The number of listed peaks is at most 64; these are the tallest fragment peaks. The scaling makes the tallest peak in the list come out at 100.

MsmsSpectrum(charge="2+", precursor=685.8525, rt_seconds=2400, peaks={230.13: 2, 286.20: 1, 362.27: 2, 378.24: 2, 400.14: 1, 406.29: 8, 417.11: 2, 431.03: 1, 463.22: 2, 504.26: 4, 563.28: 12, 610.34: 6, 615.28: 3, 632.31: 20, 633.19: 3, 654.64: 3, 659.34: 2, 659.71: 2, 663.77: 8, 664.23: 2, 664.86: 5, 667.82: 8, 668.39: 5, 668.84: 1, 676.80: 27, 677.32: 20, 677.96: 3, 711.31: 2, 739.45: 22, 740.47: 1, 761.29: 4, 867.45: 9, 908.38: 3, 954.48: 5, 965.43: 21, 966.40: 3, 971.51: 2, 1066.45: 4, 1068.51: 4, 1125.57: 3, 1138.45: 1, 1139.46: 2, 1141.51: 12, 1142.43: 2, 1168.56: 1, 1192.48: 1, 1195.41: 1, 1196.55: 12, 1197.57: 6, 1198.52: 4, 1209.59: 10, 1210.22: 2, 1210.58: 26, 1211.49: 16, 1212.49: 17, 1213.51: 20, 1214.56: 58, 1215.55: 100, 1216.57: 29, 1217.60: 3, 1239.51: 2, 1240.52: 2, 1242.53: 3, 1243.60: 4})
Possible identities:
#1 [TMTpro]-TGFEQSNGAR - very strong, 99%
Mods: a TMTpro tag on the N-terminus | Molecular formula: C51[13C]7H92N16[15N]2O20 | Calculated monoisotopic mass: 1369.6911 Da | Precursor mass error: -0.5 ppm | Cleavages seen: 9 of 9 | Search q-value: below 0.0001 | Residues whose order the peaks leave open: none
Peaks accounted for: 504.26 y5; 632.31 y6; 761.29 y7; 908.38 y8; 965.43 y9; 406.29 b1; 463.22 b2; 610.34 b3; 739.45 b4; 867.45 b5; 954.48 b6; 1068.51 b7; 1125.57 b8; 1196.55 b9; 615.28 y6-NH3; 378.24 a1; 676.80 p-H2O++; 633.19 y6 isotope; 740.47 b4 isotope; 966.40 y9 isotope; 1197.57 b9 isotope

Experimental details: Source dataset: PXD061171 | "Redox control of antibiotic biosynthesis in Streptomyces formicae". Biological source: Streptomyces formicae. Cleaved with trypsin. Measured on Orbitrap Eclipse (CID). MS2 resolution: low (0.5 m/z tolerance).